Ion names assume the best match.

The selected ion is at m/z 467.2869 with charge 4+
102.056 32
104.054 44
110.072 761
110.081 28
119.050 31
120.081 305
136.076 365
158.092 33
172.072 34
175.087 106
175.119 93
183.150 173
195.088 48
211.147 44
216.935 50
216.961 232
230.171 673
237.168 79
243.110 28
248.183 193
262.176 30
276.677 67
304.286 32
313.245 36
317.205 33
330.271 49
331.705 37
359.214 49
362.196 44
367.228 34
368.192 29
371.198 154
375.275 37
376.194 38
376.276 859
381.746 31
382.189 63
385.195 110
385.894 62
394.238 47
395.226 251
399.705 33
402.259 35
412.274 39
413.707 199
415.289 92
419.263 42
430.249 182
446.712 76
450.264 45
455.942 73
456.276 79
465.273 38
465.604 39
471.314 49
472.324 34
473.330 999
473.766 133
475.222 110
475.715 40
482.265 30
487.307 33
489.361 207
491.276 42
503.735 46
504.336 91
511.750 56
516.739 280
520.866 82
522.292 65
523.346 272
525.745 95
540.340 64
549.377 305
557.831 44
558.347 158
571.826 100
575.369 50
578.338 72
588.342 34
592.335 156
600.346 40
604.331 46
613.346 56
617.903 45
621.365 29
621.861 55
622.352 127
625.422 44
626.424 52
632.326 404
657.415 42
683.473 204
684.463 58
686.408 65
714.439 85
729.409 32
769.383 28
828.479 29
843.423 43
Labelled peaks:
ion	m/z
y1 +K(tmt)	376.28
y2 +P	473.33
y2++	237.17
y4 +PL	683.47
y5++ +K(tmt)	520.87
y6++ +G	549.38
y7++ +H	617.90
y7+++	412.27
b1 +(tmt)-E	359.21
b2 +A	430.25
b3 +W(ox)	632.33
b4 +H	769.38
b4++	385.20
b5++ +G	413.71
b6++ +K(tmt)	592.34
b6+++	395.23
b8+++ +PL	465.27
b4-H2O++	376.19
a2	402.26
a3	604.33
internal HG	195.09
internal GK(tmt)	415.29
internal GK(tmt)PL	625.42
immonium E	102.06
immonium H	110.07
intact tag	230.17
b8+++ iso1	465.60
First choice: (tmt)-EAW(ox)HGK(tmt)PLPK(tmt) (0.90)
Molecular formula: C79[13C]12H143N18[15N]3O20; Monoisotopic mass: 1865.1132 Da; Precursor error: +2.8 ppm; Matched intensity: 51%; Cleavages seen: 8 of 9; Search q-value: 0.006; From protein: Transketolase (Tkt, P50137); Species: Rattus norvegicus; Observed mass: 1865.118 Da; Order taken from the database: P7-L8

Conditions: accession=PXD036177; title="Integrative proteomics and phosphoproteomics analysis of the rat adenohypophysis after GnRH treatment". The specimen is from Rattus norvegicus. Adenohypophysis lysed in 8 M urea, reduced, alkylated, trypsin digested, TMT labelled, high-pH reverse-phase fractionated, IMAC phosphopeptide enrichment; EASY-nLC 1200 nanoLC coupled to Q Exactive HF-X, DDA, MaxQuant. Enzyme: trypsin. The peptide ions were fragmented by HCD.